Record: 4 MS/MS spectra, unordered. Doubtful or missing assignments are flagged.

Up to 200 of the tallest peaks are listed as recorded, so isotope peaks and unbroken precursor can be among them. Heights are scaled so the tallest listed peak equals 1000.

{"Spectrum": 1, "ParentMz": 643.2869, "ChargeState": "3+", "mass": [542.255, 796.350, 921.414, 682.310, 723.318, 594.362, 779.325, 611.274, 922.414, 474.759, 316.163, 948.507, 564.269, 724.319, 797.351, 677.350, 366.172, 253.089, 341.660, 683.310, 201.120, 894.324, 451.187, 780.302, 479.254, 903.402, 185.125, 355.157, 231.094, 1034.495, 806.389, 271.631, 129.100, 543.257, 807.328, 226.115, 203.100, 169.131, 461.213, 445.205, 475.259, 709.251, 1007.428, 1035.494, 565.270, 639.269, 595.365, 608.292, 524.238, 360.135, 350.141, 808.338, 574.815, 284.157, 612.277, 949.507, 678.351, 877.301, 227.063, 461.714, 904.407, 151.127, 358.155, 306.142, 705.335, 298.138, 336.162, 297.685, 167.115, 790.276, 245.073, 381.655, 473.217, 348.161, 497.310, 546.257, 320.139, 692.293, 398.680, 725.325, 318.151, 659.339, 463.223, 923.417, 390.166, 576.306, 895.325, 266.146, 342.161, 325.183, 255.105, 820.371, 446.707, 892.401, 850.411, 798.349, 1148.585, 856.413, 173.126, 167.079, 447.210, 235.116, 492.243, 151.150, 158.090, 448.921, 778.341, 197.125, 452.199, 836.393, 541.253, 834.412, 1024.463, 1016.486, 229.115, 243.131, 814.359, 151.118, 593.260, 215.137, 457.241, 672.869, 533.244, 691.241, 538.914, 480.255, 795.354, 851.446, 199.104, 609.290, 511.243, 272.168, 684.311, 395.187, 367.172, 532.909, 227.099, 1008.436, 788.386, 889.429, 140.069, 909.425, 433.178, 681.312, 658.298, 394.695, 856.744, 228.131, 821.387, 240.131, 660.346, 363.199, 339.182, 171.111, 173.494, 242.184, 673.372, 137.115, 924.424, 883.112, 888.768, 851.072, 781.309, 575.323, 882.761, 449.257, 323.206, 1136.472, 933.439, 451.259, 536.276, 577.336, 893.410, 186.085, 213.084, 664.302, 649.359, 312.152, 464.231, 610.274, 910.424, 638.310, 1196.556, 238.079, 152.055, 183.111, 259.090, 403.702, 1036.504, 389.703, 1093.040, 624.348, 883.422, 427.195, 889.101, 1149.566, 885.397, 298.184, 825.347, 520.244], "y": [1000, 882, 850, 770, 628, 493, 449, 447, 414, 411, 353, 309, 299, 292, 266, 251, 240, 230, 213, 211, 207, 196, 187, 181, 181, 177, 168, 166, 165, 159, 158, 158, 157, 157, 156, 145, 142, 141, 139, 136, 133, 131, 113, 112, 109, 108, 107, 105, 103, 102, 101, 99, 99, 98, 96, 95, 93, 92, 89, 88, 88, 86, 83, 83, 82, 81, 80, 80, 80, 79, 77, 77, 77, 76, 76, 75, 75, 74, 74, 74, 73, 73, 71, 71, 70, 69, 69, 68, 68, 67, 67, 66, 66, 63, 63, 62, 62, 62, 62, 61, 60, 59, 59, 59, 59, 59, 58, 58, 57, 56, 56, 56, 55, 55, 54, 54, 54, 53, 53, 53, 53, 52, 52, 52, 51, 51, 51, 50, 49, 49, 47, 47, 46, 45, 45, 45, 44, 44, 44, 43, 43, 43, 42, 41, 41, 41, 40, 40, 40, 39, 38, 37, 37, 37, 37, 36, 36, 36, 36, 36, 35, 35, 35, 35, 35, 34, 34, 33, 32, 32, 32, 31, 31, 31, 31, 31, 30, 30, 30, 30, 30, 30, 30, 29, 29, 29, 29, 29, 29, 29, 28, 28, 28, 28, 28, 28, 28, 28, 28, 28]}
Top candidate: TPHDILEDINAS(ph)PEMR(+10)
Reliability: very strong
Runners-up: none in contention
Measured neutral mass: 1926.839 Da
Assigned peaks:
185.125	y1 +R(+10)
316.163	y2 +M
445.205	y3 +E
542.255	y4 +P
271.631	y4²⁺
709.251	y5 +S(ph)
894.324	y7 +NA
199.104	b2 +TP
336.162	b3 +H
451.187	b4 +D
564.269	b5 +I
677.350	b6 +L
339.182	b6²⁺
806.389	b7 +E
403.702	b7²⁺
921.414	b8 +D
461.213	b8²⁺
1034.495	b9 +I
167.115	y1-H2O
427.195	y3-H2O
524.238	y4-H2O
611.274	y5-H3PO4
691.241	y5-H2O
306.142	y5-H3PO4²⁺
682.310	y6-H3PO4
341.660	y6-H3PO4²⁺
796.350	y7-H3PO4
877.301	y7-NH3
398.680	y7-H3PO4²⁺
909.425	y8-H3PO4
1024.463	y9-H3PO4
318.151	b3-H2O
433.178	b4-H2O
546.257	b5-H2O
659.339	b6-H2O
788.386	b7-H2O
394.695	b7-H2O²⁺
903.402	b8-H2O
1016.486	b9-H2O
171.111	a2
536.276	a5
649.359	a6
158.090	int NA-CO
186.085	int NA
201.120	int DI-CO
215.137	int LE-CO
227.063	int ED-H2O
227.099	int PE
228.131	int IN
229.115	int DI
235.116	int PH
243.131	int LE
245.073	int ED
253.089	int HD
350.141	int PHD
358.155	int LED
366.172	int HDI
463.223	int PHDI
479.254	int HDIL
576.306	int PHDIL
342.161	y6-H3PO4²⁺ M+1
367.172	int HDI M+1
452.199	b4 M+1
461.714	b8²⁺ M+1
464.231	int PHDI M+1
480.255	int HDIL M+1
543.257	y4 M+1
565.270	b5 M+1
612.277	y5-H3PO4 M+1
660.346	b6-H2O M+1
678.351	b6 M+1
683.310	y6-H3PO4 M+1
684.311	y6-H3PO4 M+2
797.351	y7-H3PO4 M+1
798.349	y7-H3PO4 M+2
895.325	y7 M+1
904.407	b8-H2O M+1
910.424	y8-H3PO4 M+1
922.414	b8 M+1
923.417	b8 M+2
924.424	b8 M+3
1035.494	b9 M+1
1036.504	b9 M+2

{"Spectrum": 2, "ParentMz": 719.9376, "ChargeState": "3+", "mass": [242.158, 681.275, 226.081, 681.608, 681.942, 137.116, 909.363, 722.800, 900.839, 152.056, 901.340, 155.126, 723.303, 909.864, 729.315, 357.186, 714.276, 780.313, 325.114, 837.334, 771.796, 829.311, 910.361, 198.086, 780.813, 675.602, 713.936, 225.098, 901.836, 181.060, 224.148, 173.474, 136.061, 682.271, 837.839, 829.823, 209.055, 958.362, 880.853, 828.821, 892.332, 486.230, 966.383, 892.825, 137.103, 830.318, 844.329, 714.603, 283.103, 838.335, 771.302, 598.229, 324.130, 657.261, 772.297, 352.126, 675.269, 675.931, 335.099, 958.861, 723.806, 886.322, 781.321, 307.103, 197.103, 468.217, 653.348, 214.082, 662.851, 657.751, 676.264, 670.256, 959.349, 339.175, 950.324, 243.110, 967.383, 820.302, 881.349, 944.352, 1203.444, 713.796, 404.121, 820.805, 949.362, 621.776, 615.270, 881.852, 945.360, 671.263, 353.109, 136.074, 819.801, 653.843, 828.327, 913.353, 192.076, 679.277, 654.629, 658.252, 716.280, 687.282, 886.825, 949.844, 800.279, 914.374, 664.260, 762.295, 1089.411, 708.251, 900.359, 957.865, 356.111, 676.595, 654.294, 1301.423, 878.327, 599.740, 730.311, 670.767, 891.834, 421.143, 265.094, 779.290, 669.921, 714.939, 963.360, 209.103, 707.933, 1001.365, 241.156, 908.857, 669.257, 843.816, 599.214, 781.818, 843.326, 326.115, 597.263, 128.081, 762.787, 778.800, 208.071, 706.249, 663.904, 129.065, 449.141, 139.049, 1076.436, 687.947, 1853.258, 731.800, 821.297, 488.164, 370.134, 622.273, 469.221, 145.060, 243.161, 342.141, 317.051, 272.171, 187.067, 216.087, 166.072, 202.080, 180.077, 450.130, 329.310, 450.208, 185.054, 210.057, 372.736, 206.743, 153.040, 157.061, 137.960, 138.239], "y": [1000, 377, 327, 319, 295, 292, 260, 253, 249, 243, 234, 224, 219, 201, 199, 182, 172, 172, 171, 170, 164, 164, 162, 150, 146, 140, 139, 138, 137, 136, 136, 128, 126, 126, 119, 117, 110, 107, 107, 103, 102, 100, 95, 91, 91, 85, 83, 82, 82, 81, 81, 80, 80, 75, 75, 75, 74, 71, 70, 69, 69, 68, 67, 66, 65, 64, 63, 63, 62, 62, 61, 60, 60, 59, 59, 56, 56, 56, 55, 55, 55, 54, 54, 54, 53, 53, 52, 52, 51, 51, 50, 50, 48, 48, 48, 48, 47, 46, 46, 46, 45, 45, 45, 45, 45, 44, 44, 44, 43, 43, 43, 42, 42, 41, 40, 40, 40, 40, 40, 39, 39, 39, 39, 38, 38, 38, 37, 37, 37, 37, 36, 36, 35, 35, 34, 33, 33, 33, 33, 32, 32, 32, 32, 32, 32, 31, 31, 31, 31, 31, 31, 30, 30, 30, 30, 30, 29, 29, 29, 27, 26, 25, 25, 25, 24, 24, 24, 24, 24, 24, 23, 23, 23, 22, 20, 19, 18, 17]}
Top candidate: QNGSNDSDR(+10)YS(ph)DNEEDSK(+8)
Reliability: strong
Runners-up: QNGSNDS(ph)DR(+10)YSDNEEDSK(+8), very weak
Too few site-determining ions to place the modification firmly.
Measured neutral mass: 2156.791 Da
Assigned peaks for the first candidate:
155.126	y1 +K(+8)
242.158	y2 +S
357.186	y3 +D
486.230	y4 +E
615.270	y5 +E
729.315	y6 +N
844.329	y7 +D
670.767	y10²⁺ +R(+10)YS(ph)
771.796	y12²⁺ +SD
829.311	y13²⁺ +D
886.322	y14²⁺ +N
958.362	y16²⁺ +GS
243.110	b2 +QN
657.751	b11²⁺
137.116	y1-H2O
224.148	y2-H2O
339.175	y3-H2O
468.217	y4-H2O
597.263	y5-H2O
913.353	y8-H3PO4
1076.436	y9-H3PO4
621.776	y10-H3PO4²⁺
679.277	y11-H3PO4²⁺
722.800	y12-H3PO4²⁺
780.313	y13-H3PO4²⁺
820.302	y13-H2O²⁺
837.334	y14-H3PO4²⁺
880.853	y15-H3PO4²⁺
909.363	y16-H3PO4²⁺
949.362	y16-H2O²⁺
225.098	b2-H2O
226.081	b2-NH3
283.103	b3-NH3
370.134	b4-NH3
598.229	b6-H2O
599.214	b6-NH3
800.279	b8-H2O
966.383	b9-H2O
706.249	b12-H2O²⁺
892.332	b15-H2O²⁺
949.844	b16-H2O²⁺
950.324	b16-NH3²⁺
687.282	p-H3PO4³⁺
713.936	p-H2O³⁺
145.060	int GS
202.080	int SN
488.164	int DNEE
136.074	Y immonium
243.161	y2 M+1
469.221	y4-H2O M+1
622.273	y10-H3PO4²⁺ M+1
658.252	b11²⁺ M+1
671.263	y10²⁺ M+1
714.276	p-H2O³⁺ M+1
714.603	p-H2O³⁺ M+2
714.939	p-H2O³⁺ M+3
723.303	y12-H3PO4²⁺ M+1
723.806	y12-H3PO4²⁺ M+2
730.311	y6 M+1
772.297	y12²⁺ M+1
780.813	y13-H3PO4²⁺ M+1
781.321	y13-H3PO4²⁺ M+2
781.818	y13-H3PO4²⁺ M+3
820.805	y13-H2O²⁺ M+1
821.297	y13-H2O²⁺ M+2
829.823	y13²⁺ M+1
830.318	y13²⁺ M+2
837.839	y14-H3PO4²⁺ M+1
838.335	y14-H3PO4²⁺ M+2
881.349	y15-H3PO4²⁺ M+1
881.852	y15-H3PO4²⁺ M+2
886.825	y14²⁺ M+1
892.825	b15-H2O²⁺ M+1
909.864	y16-H3PO4²⁺ M+1
910.361	y16-H3PO4²⁺ M+2
958.861	y16²⁺ M+1
959.349	y16²⁺ M+2
967.383	b9-H2O M+1

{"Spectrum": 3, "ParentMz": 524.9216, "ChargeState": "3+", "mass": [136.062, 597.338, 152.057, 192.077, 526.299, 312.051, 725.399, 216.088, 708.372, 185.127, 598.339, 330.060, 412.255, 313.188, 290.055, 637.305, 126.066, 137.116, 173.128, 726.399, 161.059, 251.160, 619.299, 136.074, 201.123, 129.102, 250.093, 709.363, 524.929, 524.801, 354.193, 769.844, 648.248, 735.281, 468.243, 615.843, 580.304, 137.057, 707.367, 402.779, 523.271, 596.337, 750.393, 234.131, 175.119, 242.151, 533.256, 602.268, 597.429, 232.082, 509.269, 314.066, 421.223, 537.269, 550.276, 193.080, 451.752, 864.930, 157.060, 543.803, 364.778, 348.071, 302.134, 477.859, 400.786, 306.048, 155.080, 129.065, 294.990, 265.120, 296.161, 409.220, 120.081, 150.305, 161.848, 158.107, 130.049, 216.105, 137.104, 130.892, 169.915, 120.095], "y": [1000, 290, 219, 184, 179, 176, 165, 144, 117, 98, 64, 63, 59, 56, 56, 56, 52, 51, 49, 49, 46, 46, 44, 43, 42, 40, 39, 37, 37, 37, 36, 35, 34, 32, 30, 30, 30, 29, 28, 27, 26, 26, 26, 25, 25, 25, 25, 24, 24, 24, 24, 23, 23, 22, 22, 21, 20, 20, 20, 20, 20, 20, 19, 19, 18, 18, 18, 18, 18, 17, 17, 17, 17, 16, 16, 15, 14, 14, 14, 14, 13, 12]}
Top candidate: NK(+8)S(ph)TESLQANVQR(+10)
Reliability: moderate
Runners-up: NK(+8)ST(ph)ESLQANVQR(+10), very weak; NK(+8)STES(ph)LQANVQR(+10), very weak
Too few site-determining ions to place the modification firmly.
Measured neutral mass: 1571.743 Da
Assigned peaks for the first candidate:
185.127	y1 +R(+10)
313.188	y2 +Q
412.255	y3 +V
597.338	y5 +AN
725.399	y6 +Q
251.160	b2 +NK(+8)
648.248	b5 +S(ph)TE
735.281	b6 +S
296.161	y2-NH3
509.269	y4-NH3
580.304	y5-NH3
708.372	y6-NH3
234.131	b2-NH3
550.276	b5-H3PO4
637.305	b6-H3PO4
750.393	b7-H3PO4
524.929	p³⁺
598.339	y5 M+1
726.399	y6 M+1

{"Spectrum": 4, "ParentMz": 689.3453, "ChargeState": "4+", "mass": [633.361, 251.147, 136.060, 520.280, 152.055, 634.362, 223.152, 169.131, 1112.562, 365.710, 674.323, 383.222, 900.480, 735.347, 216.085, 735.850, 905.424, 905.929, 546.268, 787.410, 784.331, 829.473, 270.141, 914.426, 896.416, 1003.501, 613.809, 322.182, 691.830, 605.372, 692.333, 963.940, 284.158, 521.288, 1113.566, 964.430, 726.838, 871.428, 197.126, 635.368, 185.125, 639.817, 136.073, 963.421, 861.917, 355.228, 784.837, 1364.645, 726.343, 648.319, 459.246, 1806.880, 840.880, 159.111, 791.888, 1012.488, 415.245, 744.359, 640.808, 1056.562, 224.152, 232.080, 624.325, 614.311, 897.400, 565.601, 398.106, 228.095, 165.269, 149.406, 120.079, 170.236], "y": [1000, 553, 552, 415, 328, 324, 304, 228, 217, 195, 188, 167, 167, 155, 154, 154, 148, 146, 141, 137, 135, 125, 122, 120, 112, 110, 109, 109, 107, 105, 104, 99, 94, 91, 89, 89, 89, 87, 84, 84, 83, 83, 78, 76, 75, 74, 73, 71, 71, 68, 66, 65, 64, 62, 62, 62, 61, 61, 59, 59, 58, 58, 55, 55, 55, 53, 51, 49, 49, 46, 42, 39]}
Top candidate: HIPTALPVSGTLSSS(ph)NPDLLQSHHR(+10)
Reliability: strong
Runners-up: HIPTALPVSGTLSS(ph)SNPDLLQSHHR(+10), very weak
Too few site-determining ions to place the modification firmly.
Measured neutral mass: 2753.352 Da
Assigned peaks for the first candidate:
185.125	y1 +R(+10)
322.182	y2 +H
459.246	y3 +H
546.268	y4 +S
674.323	y5 +Q
787.410	y6 +L
900.480	y7 +L
1112.562	y9 +PD
613.809	y10²⁺ +N
784.331	y13²⁺ +SSS(ph)
840.880	y14²⁺ +L
963.421	y17²⁺ +SGT
251.147	b2 +HI
520.280	b5 +PTA
633.361	b6 +L
365.710	b7²⁺ +P
829.473	b8 +V
415.245	b8²⁺
648.319	y11-H3PO4²⁺
691.830	y12-H3PO4²⁺
735.347	y13-H3PO4²⁺
791.888	y14-H3PO4²⁺
914.426	y17-H3PO4²⁺
1012.488	y19-H3PO4²⁺
1056.562	b11-H2O
223.152	a2
605.372	a6
169.131	int PV-CO
197.126	int PV
270.141	int PTA
284.158	int PVS
355.228	int LLQ
383.222	int IPTA
224.152	a2 M+1
521.288	b5 M+1
614.311	y10²⁺ M+1
634.362	b6 M+1
635.368	b6 M+2
692.333	y12-H3PO4²⁺ M+1
735.850	y13-H3PO4²⁺ M+1
784.837	y13²⁺ M+1
1113.566	y9 M+1

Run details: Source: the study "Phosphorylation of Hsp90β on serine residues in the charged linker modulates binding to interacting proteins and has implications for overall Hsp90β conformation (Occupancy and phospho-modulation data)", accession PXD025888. Source species: Homo sapiens. Instrument = Orbitrap Fusion.